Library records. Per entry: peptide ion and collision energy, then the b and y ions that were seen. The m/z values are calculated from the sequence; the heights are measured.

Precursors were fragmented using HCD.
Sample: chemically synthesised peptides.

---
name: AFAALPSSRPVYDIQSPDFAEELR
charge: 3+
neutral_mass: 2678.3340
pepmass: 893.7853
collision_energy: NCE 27
mz_array: [1103.542,290.150,361.187,976.473,474.271,1160.084,1063.505,1231.122,219.113,1195.603,488.740,764.394,1191.564,1196.576,1304.648,1304.656,1375.700,288.203,1011.500,532.256,879.421,1055.016,1488.785,617.325,688.354,1097.610,1703.875,901.489,546.288,852.441,1616.843,175.119,417.246,967.984,1260.674,1419.675,744.896,808.925,652.828,745.388]
intensity_array: [100,20,19,15,11,11,10,7,7,6,5,5,4,4,3,3,3,2,2,2,2,2,2,1,1,1,1,1,1,1,1,1,1,1,1,1,1,1,1,1]
assignment: ["y_19++","b_3+","b_4+","y_8+","b_5+","y_20++","y_9+","y_22++","b_2+","y_21++","y_8++","y_6+","y_10+","b_22++","y_11+","y_23++","b_13+","y_2+","y_17++","y_9++","y_7+","y_18++","b_14+","y_5+","b_13++","b_11+","b_16+","b_9+","y_4+","b_16++","b_15+","y_1+","y_3+","y_16++","b_12+","y_12+","b_14++","b_15++","y_11++","b_8+"]

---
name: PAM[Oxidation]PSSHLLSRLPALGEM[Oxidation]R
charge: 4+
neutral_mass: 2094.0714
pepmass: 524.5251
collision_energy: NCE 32
mz_array: [593.989,629.850,686.392,573.308,890.480,362.658,169.097,316.133,322.154,643.001,175.119,789.392,724.308,503.617,519.258,419.200,754.922,666.680,798.438,841.954,587.249,737.895,621.302,395.200,529.792,413.185]
intensity_array: [100,99,69,59,58,54,47,33,24,24,24,15,15,15,15,15,14,13,12,12,7,6,6,5,4,3]
assignment: ["y_16+++","y_11++","y_12++","y_10++","y_16++","b_7++","b_2+","b_3+","y_2+","y_17+++","y_1+","y_7+","b_7+","y_13+++","b_10++","b_8++","y_13++","y_18+++","y_14++","y_15++","b_6+","b_14++","y_5+","y_7++","y_9++","b_4+"]

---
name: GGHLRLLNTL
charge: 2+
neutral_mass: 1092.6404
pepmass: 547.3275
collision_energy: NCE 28
mz_array: [481.780,431.256,861.505,747.462,490.306,233.150,252.109,842.546,729.462,374.235,521.294,634.378,962.553,132.102,347.193,365.193,460.277,317.693,261.151,518.817,573.361,979.605]
intensity_array: [100,91,61,60,42,39,35,33,27,26,22,19,13,12,11,10,8,8,6,4,2,1]
assignment: ["b_9++","b_8++","b_8+","b_7+","y_8++","y_2+","b_3+","y_7+","y_6+","b_7++","b_5+","b_6+","b_9+","y_1+","y_3+","b_4+","y_4+","b_6++","b_5++","y_9++","y_5+","y_8+"]

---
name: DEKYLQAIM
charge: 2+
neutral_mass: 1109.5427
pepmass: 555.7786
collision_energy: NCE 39
mz_array: [150.058,649.319,536.235,263.142,848.415,777.378,245.077,373.172,389.193,325.163,424.711,334.180,961.499]
intensity_array: [100,35,34,30,28,20,18,17,10,2,2,2,1]
assignment: ["y_1+","b_5+","b_4+","y_2+","b_7+","b_6+","b_2+","b_3+","b_6++","b_5++","b_7++","y_3+","b_8+"]

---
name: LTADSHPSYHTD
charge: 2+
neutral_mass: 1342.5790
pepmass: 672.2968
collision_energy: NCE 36
mz_array: [719.299,372.151,235.092,215.139,1058.417,625.294,134.045]
intensity_array: [100,42,37,36,28,26,20]
assignment: ["y_6+","y_3+","y_2+","b_2+","y_9+","b_6+","y_1+"]

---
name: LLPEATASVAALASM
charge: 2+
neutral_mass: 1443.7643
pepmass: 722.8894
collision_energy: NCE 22
mz_array: [237.090,150.058,1137.651,1024.567,308.127,227.175,563.286,953.530,421.212,1208.688]
intensity_array: [100,58,31,31,28,26,24,22,19,15]
assignment: ["y_2+","y_1+","b_12+","b_11+","y_3+","b_2+","y_6+","b_10+","y_4+","b_13+"]

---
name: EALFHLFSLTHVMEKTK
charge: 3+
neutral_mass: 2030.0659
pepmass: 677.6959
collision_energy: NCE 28
mz_array: [785.924,859.458,717.395,735.407,636.339,660.853,147.113,201.087,436.737,487.260,314.171,916.000,648.840,872.466,1159.615,248.160,892.464,587.318,698.375,973.514,763.895,598.298,376.255]
intensity_array: [100,78,57,47,45,42,41,38,32,30,29,28,27,25,22,14,14,13,13,10,10,9,9]
assignment: ["y_13++","y_14++","y_12++","y_6+","y_5+","y_11++","y_1+","b_2+","y_7++","y_8++","b_3+","y_15++","b_11++","y_7+","b_10+","y_2+","b_15++","y_10++","b_12++","y_8+","b_13++","b_5+","y_3+"]

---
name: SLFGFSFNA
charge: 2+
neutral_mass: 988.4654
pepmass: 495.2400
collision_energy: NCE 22
mz_array: [201.123,348.192,438.198,204.098,789.357,639.314]
intensity_array: [100,71,66,58,54,47]
assignment: ["b_2+","b_3+","y_4+","y_2+","y_7+","b_6+"]

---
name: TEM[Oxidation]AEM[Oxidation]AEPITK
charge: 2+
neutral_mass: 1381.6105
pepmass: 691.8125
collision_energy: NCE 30
mz_array: [458.297,576.767,1005.492,934.455,248.160,805.412,231.098,378.133,1152.527,147.113,658.377,449.170,925.328,587.340,578.213,641.289]
intensity_array: [100,58,50,41,36,35,32,22,22,22,14,13,12,12,7,5]
assignment: ["y_4+","y_10++","y_9+","y_8+","y_2+","y_7+","b_2+","b_3+","y_10+","y_1+","y_6+","b_4+","b_8+","y_5+","b_5+","y_11++"]

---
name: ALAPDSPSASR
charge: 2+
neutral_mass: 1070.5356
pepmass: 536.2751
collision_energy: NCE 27
mz_array: [408.696,444.215,816.385,185.128,256.166,604.305,887.422,517.273,719.332,420.220,259.140,302.656,262.151,555.277,175.119,333.188,353.218,500.757,360.170,468.245]
intensity_array: [100,45,40,31,13,11,10,8,6,1,1,1,1,1,1,1,1,1,1,1]
assignment: ["y_8++","y_9++","y_8+","b_2+","b_3+","y_6+","y_9+","y_5+","y_7+","y_4+","y_5++","y_6++","y_2+","b_6+","y_1+","y_3+","b_4+","y_10++","y_7++","b_5+"]

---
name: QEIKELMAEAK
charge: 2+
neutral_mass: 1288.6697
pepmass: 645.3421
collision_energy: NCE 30
mz_array: [218.150,147.113,258.108,628.330,791.397,662.354,549.270,919.492,418.230,371.193,347.193,1032.576,460.250,516.792,572.289]
intensity_array: [100,62,48,39,33,23,21,20,19,14,12,10,4,4,3]
assignment: ["y_2+","y_1+","b_2+","b_5+","y_7+","y_6+","y_5+","y_8+","y_4+","b_3+","y_3+","y_9+","y_8++","y_9++","b_10++"]

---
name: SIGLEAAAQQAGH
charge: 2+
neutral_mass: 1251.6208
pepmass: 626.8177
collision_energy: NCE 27
mz_array: [753.364,882.406,1052.512,682.327,258.145,611.290,201.123,371.229,540.253,412.194,284.135,500.271,213.098,526.760,995.490,571.309,156.077,642.346,498.249,441.707,583.302,713.383,841.441,969.500,306.148]
intensity_array: [100,94,87,72,69,58,36,21,19,17,16,15,12,11,9,8,8,8,6,5,3,3,3,3,2]
assignment: ["y_8+","y_9+","y_11+","y_7+","b_3+","y_6+","b_2+","b_4+","y_5+","y_4+","y_3+","b_5+","y_2+","y_11++","y_10+","b_6+","y_1+","b_7+","y_10++","y_9++","y_12++","b_8+","b_9+","b_10+","y_6++"]

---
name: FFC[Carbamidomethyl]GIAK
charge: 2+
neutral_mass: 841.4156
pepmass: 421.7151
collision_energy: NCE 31
mz_array: [548.286,695.354,218.150,388.255,147.113,295.144,331.234,348.181,512.196]
intensity_array: [100,74,31,26,20,8,7,4,1]
assignment: ["y_5+","y_6+","y_2+","y_4+","y_1+","b_2+","y_3+","y_6++","b_4+"]